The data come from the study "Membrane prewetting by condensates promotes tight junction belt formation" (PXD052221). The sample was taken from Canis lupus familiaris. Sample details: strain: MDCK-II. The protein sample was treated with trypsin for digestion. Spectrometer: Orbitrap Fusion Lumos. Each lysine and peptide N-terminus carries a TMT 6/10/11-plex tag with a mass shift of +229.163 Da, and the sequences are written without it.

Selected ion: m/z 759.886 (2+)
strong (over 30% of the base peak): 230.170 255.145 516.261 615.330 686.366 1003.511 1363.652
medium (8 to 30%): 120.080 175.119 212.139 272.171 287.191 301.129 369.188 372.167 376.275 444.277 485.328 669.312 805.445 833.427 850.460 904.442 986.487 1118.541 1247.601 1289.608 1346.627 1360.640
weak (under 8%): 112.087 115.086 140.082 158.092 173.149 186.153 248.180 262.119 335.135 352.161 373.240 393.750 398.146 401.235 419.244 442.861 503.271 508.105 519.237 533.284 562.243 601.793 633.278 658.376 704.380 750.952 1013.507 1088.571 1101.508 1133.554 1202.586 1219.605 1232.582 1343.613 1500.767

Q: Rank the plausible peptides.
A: GNDVAFH(+15.99)FNPR
Est. probability: 90%
Not ruled out: none in contention

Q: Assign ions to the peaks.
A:
* 112.087 = Imm-R-NH3
* 120.080 = Imm-F
* 158.092 = y1-NH3
* 175.119 = y1
* 230.170 = tag ion
* 255.145 = y2-NH3
* 262.119 = int FN
* 272.171 = y2
* 287.191 = b1
* 301.129 = int FH(+15.99)
* 369.188 = y3-NH3
* 372.167 = int AFH(+15.99)
* 373.240 = a2
* 401.235 = b2
* 516.261 = b3
* 519.237 = int AFH(+15.99)F
* 533.284 = y4
* 562.243 = int FH(+15.99)FN
* 615.330 = b4
* 658.376 = a5
* 669.312 = y5-NH3
* 686.366 = b5
* 805.445 = a6
* 833.427 = b6
* 904.442 = y7
* 986.487 = b7
* 1003.511 = y8
* 1101.508 = y9-NH3
* 1118.541 = y9
* 1133.554 = b8
* 1219.605 = a9
* 1232.582 = y10
* 1247.601 = b9

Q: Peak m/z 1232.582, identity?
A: m/z 1232.582 corresponds to y10, i.e. the last 10 residues (NDVAFHFNPR), charge 1+.

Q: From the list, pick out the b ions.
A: b1, b2, b3, b4, b5, b6, b7, b8 and b9.

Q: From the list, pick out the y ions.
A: y1, y2, y4, y7, y8, y9 and y10.